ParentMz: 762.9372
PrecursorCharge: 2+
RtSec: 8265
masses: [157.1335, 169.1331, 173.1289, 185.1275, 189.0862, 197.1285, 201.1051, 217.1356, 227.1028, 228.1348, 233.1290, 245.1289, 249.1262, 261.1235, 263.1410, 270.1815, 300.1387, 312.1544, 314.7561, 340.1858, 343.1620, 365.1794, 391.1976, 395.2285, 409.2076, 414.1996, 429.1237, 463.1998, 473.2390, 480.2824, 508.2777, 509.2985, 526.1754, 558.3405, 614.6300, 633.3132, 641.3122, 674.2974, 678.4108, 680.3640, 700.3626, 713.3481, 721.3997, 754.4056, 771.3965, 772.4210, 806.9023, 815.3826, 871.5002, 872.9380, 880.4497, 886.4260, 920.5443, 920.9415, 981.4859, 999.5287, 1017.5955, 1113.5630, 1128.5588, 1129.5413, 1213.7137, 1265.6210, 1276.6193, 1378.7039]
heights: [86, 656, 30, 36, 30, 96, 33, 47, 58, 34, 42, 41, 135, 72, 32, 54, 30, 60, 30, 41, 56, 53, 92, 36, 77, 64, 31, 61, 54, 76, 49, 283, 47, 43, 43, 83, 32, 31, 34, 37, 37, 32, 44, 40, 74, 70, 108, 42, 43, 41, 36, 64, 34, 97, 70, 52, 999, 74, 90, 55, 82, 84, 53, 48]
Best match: [Gln->pyro-Glu]-QVTPVPELFLTAVK
Reliability: highly likely, 90%
Close rivals: none close
Mods: cyclisation to pyroglutamate on the N-terminus
Chemical formula: C73H117N15O20
Mass error: -0.1 ppm
Intensity explained: 34%
Cleavages seen: 5 of 13
Measured neutral mass: 1523.860 Da
Fragment assignments: b3 312.1544, internal PEL 340.1858, b4-H2O 391.1976, b4 409.2076, a5 480.2824, b5 508.2777, y9^2 509.2985, y6 678.4108, y8 920.5443, y9 1017.5955, y11 1213.7137
Likely also present: ESDDPMAYIHFTAEGEVTFK, 3+, precursor 763.01. Ions: y3 395.2285, y6 680.3640, y9 981.4859, y10 1128.5588, y11 1265.6210, y12 1378.7039

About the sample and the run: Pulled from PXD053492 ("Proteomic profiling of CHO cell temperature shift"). The sample under study is from Cricetulus griseus. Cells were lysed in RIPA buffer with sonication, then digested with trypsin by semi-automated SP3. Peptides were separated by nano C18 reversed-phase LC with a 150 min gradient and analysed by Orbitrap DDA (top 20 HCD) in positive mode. Sample conditions: strain: CHO-K1 (monoclonal antibody producing); material: cells; medium: SFM-II; treatment: temperature shift to 31 °C. Proteins were proteolysed with trypsin. Acquisition: HCD on Orbitrap Eclipse.